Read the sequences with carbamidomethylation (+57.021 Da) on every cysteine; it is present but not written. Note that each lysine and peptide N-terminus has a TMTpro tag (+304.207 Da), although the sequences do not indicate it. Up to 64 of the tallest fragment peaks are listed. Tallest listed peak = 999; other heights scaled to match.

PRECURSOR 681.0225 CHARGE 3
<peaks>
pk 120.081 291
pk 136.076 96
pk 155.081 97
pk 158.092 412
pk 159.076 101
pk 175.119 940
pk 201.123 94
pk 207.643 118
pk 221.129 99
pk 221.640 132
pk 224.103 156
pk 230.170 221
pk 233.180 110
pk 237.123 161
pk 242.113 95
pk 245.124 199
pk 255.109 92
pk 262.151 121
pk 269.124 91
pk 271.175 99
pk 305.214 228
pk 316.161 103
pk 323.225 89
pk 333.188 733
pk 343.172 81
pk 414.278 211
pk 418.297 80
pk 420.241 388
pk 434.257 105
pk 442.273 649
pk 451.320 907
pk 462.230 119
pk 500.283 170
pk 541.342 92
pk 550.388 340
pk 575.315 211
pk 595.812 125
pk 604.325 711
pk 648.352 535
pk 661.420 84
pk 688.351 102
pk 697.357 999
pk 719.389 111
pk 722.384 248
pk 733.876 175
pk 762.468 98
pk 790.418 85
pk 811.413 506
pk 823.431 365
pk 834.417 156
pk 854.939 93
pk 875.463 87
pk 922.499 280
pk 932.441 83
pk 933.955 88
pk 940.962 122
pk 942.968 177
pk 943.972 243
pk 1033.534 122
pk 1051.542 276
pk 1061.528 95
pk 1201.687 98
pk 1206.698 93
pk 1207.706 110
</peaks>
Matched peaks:
120.081	F immonium
158.092	y1-NH3
159.076	int AS
175.119	y1
201.123	int VT
245.124	y2-NH3
262.151	y2
305.214	cleaved tag
316.161	y3-NH3
333.188	y3
343.172	int ADR
420.241	b1
462.230	y4
575.315	y5
595.812	y10-NH3 2+
604.325	y10 2+
648.352	b3
688.351	y12-H2O 2+
697.357	y12 2+
719.389	b4
722.384	y6
733.876	b10 2+
790.418	b11 2+
811.413	y14 2+
823.431	y7
834.417	b5
854.939	b12 2+
922.499	y8
1033.534	y9-H2O
1051.542	y9
Possible peptides:
1) DLDADREVTFLEASR: 0.99
Modifications: only the fixed ones
Chemical formula: C81[13C]7H142N22[15N]2O31
Precursor mass error: +0.4 ppm
Matched intensity: 61%
Protein match: Ras-related protein Rab-4A (Rab4a, P05714)
Residues: 129-143
Organism: Rattus norvegicus
Neutral mass: 2040.046 Da

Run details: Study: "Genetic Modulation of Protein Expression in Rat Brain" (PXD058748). Species: Rattus norvegicus. Conditions of this sample: material: whole brain. Protease for the digest: trypsin. Mass spectrometer: Orbitrap Fusion. Fragmentation method: HCD.